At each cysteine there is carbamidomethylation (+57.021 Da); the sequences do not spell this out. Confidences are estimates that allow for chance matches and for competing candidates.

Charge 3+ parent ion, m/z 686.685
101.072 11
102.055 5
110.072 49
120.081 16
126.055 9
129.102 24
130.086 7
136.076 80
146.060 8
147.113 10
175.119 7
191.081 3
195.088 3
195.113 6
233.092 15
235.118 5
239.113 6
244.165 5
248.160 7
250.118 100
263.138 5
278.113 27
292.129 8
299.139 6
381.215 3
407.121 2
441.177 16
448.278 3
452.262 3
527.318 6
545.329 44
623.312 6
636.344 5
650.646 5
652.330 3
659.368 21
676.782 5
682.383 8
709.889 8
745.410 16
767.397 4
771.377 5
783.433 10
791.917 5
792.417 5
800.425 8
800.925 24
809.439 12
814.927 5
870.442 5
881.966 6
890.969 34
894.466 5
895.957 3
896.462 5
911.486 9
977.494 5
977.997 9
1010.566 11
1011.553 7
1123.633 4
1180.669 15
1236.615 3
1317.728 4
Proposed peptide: NYYQATHGLVQTHPSLTK
Probability: 0.99
Also possible: none
Modifications: none
Formula: C92H140N26O28
Monoisotopic mass: 2057.0330 Da
Matched intensity: 77%
Cleavages seen: 15 of 17
Neutral mass: 2057.033 Da
Peak identities:
101.072	Imm-Q
110.072	Imm-H
129.102	y1-H2O
130.086	y1-NH3
136.076	Imm-Y
147.113	y1
195.088	internal-HG
235.118	internal-HP
239.113	internal-TH
248.160	y2
250.118	a2
278.113	b2
292.129	internal-YQ
441.177	b3
448.278	y4
527.318	y5-H2O
545.329	y5
659.368	y12(2+)
682.383	y6
709.889	y13(2+)
745.410	y14(2+)
783.433	y7
800.425	y15-H2O(2+)
800.925	y15-NH3(2+)
809.439	y15(2+)
881.966	y16-H2O(2+)
890.969	y16(2+)
894.466	y8-NH3
911.486	y8
1010.566	y9
1123.633	y10
1180.669	y11
1317.728	y12

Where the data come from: Origin (species): Aedes aegypti aegypti. Conditions of this sample: material: eggshell from mature ovarian follicles; extract: 6 M guanidine hydrochloride extraction, gel band; time: 4 days after blood meal. Peptides were generated by digestion with trypsin. The peptides were measured on Q Exactive Plus.